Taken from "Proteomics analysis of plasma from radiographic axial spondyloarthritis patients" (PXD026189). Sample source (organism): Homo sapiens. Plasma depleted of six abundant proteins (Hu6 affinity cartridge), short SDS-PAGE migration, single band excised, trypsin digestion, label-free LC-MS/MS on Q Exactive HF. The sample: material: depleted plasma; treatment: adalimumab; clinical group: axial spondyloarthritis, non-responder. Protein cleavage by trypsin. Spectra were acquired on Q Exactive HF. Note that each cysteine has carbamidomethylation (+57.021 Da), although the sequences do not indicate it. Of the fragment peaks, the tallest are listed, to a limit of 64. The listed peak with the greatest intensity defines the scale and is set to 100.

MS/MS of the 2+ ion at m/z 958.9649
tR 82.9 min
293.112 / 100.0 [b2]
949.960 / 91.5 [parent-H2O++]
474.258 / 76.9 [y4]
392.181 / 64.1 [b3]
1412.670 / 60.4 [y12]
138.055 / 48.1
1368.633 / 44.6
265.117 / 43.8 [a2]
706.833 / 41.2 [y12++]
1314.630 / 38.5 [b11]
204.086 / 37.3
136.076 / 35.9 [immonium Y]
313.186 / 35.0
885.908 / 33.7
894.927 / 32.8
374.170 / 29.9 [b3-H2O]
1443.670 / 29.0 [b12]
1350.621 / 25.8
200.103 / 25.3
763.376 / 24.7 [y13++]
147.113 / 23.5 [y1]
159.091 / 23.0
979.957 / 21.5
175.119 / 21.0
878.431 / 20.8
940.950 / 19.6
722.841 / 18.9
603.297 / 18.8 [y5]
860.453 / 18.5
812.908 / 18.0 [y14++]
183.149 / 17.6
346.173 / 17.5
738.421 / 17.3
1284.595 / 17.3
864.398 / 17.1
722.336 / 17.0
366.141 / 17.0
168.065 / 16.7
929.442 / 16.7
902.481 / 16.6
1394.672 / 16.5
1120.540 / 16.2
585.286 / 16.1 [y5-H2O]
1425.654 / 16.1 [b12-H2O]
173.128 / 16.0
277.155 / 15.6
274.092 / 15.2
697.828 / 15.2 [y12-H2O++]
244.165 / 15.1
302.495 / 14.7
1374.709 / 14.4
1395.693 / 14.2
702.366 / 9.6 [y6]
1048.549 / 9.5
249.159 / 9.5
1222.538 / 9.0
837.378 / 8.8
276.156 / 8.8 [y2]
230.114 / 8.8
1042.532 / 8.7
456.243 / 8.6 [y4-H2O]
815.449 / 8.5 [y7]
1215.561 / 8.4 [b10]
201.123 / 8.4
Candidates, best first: {"EYVLPSFEVIVEPTEK, carrying a calcium ion in place of two protons (+37.947 Da) at an undetermined site": 0.90}
Taxon: Homo sapiens
Measured neutral mass: 1915.915 Da